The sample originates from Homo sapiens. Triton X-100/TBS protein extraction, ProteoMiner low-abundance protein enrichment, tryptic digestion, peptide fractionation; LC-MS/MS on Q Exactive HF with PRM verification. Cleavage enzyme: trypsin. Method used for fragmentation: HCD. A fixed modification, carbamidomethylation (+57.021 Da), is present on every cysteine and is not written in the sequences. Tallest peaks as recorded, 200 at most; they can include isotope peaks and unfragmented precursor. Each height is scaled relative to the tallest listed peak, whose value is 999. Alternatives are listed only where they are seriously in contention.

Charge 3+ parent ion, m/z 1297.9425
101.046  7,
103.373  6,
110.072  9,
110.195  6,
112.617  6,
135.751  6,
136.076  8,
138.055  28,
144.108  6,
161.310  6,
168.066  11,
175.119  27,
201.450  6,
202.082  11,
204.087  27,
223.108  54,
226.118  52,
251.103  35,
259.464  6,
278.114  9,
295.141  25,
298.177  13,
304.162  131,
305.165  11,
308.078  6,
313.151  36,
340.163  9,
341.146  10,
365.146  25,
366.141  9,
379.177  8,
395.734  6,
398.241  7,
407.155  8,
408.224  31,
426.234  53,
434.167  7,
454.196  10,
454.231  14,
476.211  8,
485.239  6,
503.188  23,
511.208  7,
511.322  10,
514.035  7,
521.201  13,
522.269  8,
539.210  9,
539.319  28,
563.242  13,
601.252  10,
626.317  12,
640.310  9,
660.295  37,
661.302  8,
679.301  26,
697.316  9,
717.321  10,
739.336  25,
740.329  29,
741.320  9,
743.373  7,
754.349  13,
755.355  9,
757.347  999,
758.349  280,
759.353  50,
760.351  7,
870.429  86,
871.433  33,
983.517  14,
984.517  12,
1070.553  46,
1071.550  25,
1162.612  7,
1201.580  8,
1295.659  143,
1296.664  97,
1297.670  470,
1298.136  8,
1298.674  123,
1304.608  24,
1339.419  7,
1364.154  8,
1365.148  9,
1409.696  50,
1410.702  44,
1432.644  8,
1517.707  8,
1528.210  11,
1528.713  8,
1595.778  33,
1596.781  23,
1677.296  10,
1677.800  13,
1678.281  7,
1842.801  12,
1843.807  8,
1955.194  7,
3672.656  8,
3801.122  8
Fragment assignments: 110.072 [immonium H]; 136.076 [immonium Y]; 175.119 [y_1+]; 202.082 [internal-NS]; 223.108 [a_2+]; 226.118 [internal-QP]; 251.103 [b_2+]; 278.114 [internal-YN]; 295.141 [internal-PQS-H2O]; 298.177 [internal-PVT]; 304.162 [y_2+]; 305.165 [y_2+ isotope]; 313.151 [internal-PQS]; 340.163 [internal-NPQ]; 341.146 [internal-QPD]; 365.146 [b_3+]; 379.177 [y_7++]; 426.234 [internal-PQSL]; 434.167 [b_4-H2O+]; 454.196 [internal-PPSGD]; 454.231 [internal-PDGAI]; 476.211 [y_4+]; 521.201 [b_5-H2O+]; 539.210 [b_5+]; 539.319 [internal-PQSLI]; 563.242 [y_5+]; 626.317 [internal-PVTAQE]; 640.310 [internal-PDGAIW]; 660.295 [y_6+]; 661.302 [y_6+ isotope]; 717.321 [b_7-H2O+]; 739.336 [y_7-H2O+]; 757.347 [y_7+]; 758.349 [y_7+ isotope]; 759.353 [y_7+ 2nd isotope]; 760.351 [y_7+ 3rd isotope]; 870.429 [y_8+]; 871.433 [y_8+ isotope]; 983.517 [y_9+]; 984.517 [y_9+ isotope]; 1070.553 [y_10+]; 1071.550 [y_10+ isotope]; 1295.659 [y_12+]; 1296.664 [y_12+ isotope]; 1364.154 [y_26++]; 1409.696 [y_13+]; 1410.702 [y_13+ isotope]; 1528.210 [y_29++]; 1528.713 [y_29++ isotope]; 1595.778 [y_14+]; 1596.781 [y_14+ isotope]; 1842.801 [b_18+]; 1843.807 [b_18+ isotope]
Peptide call: SYNSSPVTAQEPAHGGMQPDGAIWNPQSLIPPSGDER isolated at M+1
Confidence: fairly confident, 90%
PTMs: none
Chemical formula: C167H252N48O58S
Explained intensity: 71%
Cleavages seen: 18 of 36
Protein's organism: Homo sapiens
Precursor neutral mass: 3890.806 Da (M+1 peak)